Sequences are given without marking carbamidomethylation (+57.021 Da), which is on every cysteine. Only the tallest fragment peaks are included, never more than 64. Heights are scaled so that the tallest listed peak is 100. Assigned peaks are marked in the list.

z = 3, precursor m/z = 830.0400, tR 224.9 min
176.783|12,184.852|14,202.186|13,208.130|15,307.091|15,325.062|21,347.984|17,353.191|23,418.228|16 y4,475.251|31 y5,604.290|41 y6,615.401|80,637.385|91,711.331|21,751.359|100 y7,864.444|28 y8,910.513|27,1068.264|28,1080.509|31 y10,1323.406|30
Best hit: YGAEGAESMFAFFSELFEGAAEK [90%]
Precursor error: +1.7 ppm; Explained intensity: 38%; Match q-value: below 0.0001; Protein match: Probable 2-oxoadipate dehydrogenase complex component E1 homolog (ogdh-2, Q23629); Residues: 180-202; Taxon: Caenorhabditis elegans; Neutral mass: 2487.098 Da; Order not fixed by the main ion series: Y1-F13, S14-E15, A20-K23

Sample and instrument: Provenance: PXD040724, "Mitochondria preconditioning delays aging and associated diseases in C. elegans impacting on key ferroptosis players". Origin (species): Caenorhabditis elegans. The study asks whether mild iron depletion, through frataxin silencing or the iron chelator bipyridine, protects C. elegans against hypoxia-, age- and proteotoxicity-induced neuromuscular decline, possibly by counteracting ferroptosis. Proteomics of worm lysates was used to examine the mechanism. The sample: material: whole worms; extract: tryptic digest of worm lysate. The peptides come from proteins digested with trypsin. The instrument in this experiment was Q Exactive.